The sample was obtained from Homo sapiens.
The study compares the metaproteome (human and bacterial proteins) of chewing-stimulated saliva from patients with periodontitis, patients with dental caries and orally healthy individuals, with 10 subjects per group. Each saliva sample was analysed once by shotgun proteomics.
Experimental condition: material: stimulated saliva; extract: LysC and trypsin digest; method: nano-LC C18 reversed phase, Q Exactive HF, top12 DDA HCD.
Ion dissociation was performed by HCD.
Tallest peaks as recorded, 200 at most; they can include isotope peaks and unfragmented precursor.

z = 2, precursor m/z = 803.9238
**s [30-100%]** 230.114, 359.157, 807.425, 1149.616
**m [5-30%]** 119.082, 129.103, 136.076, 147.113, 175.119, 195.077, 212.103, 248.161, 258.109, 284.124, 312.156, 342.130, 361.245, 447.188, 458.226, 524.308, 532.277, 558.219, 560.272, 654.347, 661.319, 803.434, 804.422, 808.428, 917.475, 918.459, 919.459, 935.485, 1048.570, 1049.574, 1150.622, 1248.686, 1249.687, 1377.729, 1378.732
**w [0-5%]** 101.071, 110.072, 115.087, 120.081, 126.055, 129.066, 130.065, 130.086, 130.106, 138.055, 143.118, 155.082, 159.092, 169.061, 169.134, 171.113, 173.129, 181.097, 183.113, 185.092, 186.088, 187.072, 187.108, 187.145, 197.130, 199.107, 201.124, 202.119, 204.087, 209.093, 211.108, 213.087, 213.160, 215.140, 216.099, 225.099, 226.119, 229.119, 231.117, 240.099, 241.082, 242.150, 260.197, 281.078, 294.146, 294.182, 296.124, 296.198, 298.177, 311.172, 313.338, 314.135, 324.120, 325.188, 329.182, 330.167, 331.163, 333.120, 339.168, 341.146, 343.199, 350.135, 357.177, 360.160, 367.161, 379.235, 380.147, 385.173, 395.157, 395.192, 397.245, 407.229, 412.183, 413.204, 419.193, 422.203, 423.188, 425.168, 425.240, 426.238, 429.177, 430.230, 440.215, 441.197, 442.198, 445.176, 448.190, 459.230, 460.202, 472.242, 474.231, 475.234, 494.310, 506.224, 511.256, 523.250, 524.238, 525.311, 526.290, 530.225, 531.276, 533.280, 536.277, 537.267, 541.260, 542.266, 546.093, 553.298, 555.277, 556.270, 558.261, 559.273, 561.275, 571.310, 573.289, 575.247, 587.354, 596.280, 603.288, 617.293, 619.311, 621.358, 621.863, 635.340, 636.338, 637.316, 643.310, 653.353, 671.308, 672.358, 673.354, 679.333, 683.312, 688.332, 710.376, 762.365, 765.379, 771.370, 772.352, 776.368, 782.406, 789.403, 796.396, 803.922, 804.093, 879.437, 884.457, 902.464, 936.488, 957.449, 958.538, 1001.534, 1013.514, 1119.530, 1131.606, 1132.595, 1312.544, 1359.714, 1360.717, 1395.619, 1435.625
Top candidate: TQEVTLQPGEYITK
How sure: 99%
Elemental formula: C71H115N17O25
Calculated mass: 1605.8250 Da
Source protein: Pancreatic adenocarcinoma up-regulated factor (ZG16B, Q96DA0)
Protein's organism: Homo sapiens
Neutral mass: 1605.833 Da
Residues whose order the peaks leave open: T1-Q2
Assigned peaks:
y7 807.425
b2 230.114
b3 359.157
y10 1149.616
y8-NH3 918.459
y7 13C 808.428
y12 1377.729
y9 1048.570
y11 1248.686
y10 13C 1150.622
internal PGEY 447.188
internal PGEYI 560.272
y8-H2O 917.475
y4 524.308
Y immonium 136.076
b4 458.226
y12 13C 1378.732
y8 935.485
y1 147.113
y2 248.161
y8-NH3 13C 919.459
y11 13C 1249.687
y1-H2O 129.103
y3 361.245
internal PGE 284.124
b2-H2O 212.103
internal PGEYIT 661.319
b3-NH3 342.130
y9 13C 1049.574
internal EVT-H2O 312.156
internal QE 258.109
b6-H2O 654.347
internal VT 201.124
b5-H2O 541.260
a4 430.230
y6 710.376
b3-H2O 341.146
internal TL 215.140
b5 559.273
b2-NH3 213.087
internal QEV 357.177
b4-NH3 441.197
Q immonium 101.071
y1-NH3 130.086
b4-H2O 440.215
b3 13C 360.160
b6 672.358
a2 202.119
parent 2+ 803.922
internal TL-CO 187.145
b7-H2O 782.406
internal TLQ 343.199
y12-H2O 1359.714
y4 13C 525.311
internal GEY 350.135
y8 13C 936.488
internal EVT 330.167
y10-NH3 1132.595
b2 13C 231.117
y12-H2O 13C 1360.717
internal EV 229.119
y10-H2O 1131.606
internal VT-H2O 183.113
internal VT-CO 173.129
internal LQ 242.150
internal TL-H2O 197.130
internal QE-H2O 240.099
internal QEV-H2O 339.168
internal QP 226.119
internal TLQ-H2O 325.188
b5-H2O 13C 542.266
y5 653.353
internal PGEY 13C 448.190
a3 331.163
b4-NH3 13C 442.198
internal PGEYI 13C 561.275
internal GE 187.072
internal EV-H2O 211.108
internal GE-H2O 169.061
internal PG 155.082
y5-H2O 635.340
y1-H2O 13C 130.106
internal QPGE 412.183
b4 13C 459.230
a5 531.276